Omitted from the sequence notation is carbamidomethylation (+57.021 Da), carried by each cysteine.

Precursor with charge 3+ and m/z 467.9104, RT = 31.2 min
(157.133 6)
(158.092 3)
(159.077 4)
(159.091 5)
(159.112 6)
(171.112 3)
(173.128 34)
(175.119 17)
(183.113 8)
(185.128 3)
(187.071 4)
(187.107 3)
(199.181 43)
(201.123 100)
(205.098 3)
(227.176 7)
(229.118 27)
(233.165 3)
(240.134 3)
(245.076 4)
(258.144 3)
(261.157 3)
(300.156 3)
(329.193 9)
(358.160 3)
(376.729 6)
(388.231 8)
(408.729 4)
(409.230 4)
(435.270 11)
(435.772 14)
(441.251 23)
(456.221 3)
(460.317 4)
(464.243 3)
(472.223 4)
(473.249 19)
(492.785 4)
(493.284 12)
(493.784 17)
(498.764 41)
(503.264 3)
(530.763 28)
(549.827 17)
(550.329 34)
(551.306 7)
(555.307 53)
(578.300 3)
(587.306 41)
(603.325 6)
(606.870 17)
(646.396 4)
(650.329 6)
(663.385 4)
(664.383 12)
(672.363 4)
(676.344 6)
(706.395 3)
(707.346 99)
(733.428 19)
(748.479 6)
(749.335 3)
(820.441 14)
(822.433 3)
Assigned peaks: 175.119: y1, 329.193: y3, 408.729: y7(2+), 473.249: y8(2+), 530.763: y9(2+), 587.306: y10(2+), 229.118: b2, 158.092: y1-17, 376.729: y7-64(2+), 441.251: y8-64(2+), 464.243: y8-18(2+), 498.764: y9-64(2+), 555.307: y10-64(2+), 578.300: y10-18(2+), 201.123: a2, 358.160: LDE internal
Top candidate: DLLDEALM(ox)RPGR 0.99
Modifications: oxidation on M8; Calculated monoisotopic mass: 1400.7082 Da; Precursor error: +0.8 ppm; Cleavages seen: 6 of 11; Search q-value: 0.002; Neutral mass: 1400.709 Da; Residues the ladder does not order: D1-L2, A6-R9, P10-G11

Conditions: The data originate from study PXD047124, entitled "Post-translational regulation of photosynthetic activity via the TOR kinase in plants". The sample under study is from Nicotiana benthamiana. Sample details: material: leaf; treatment: biotin labelling; time: 2 h; extract: streptavidin enrichment of biotinylated proteins. Proteins were subjected to digestion with trypsin. Note that the data were acquired on Q Exactive with HCD fragmentation.